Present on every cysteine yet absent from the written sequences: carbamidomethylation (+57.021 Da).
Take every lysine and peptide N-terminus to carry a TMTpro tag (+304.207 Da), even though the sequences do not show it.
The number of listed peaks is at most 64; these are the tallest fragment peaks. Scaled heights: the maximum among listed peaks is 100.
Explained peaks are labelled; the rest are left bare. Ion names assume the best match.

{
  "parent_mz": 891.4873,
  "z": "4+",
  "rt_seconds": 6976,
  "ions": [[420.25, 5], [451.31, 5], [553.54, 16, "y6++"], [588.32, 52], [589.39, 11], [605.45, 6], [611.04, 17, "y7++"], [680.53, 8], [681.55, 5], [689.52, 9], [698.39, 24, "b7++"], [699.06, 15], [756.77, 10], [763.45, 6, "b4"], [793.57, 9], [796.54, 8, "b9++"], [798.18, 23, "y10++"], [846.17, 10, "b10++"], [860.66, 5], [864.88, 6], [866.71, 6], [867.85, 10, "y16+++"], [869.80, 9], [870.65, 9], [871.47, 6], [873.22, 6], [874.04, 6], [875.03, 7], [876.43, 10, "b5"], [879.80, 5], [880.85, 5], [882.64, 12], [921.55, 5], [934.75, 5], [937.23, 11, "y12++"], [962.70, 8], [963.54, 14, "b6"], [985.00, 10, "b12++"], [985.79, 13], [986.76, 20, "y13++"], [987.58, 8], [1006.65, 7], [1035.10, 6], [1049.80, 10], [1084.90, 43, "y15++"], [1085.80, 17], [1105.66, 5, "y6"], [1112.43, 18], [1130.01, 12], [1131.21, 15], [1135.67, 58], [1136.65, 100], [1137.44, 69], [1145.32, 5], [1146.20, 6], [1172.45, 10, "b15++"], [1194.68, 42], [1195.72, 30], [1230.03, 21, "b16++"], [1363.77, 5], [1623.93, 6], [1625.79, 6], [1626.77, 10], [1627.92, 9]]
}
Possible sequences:
1. IESELSKPVVYDVCDDQEIQKR (confidence 0.99)
Molecular formula: C137[13C]21H259N33[15N]6O50S; Calculated monoisotopic mass: 3561.9170 Da; Mass error: +0.9 ppm; Intensity explained: 27%; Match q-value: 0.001; From protein: Nesprin-2 (SYNE2, Q8WXH0); Stretches of unproven order: I1-E4, P8-V9, Y11-D12, V13-D15, Q17-R22

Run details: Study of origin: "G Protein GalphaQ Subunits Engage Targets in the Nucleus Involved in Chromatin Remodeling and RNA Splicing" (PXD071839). Taxonomy: Homo sapiens. The sample: strain: HEK293A; material: cells; extract: streptavidin pulldown of biotinylated proteins; multiplexed conditions: Galphaq(Q209L)-TurboID, Galphaq(wild type)-TurboID, TurboID-CaaX control. Enzyme: trypsin. Spectra were acquired by CID fragmentation; the instrument was Orbitrap Fusion. Fragment m/z values are accurate only to about 0.5.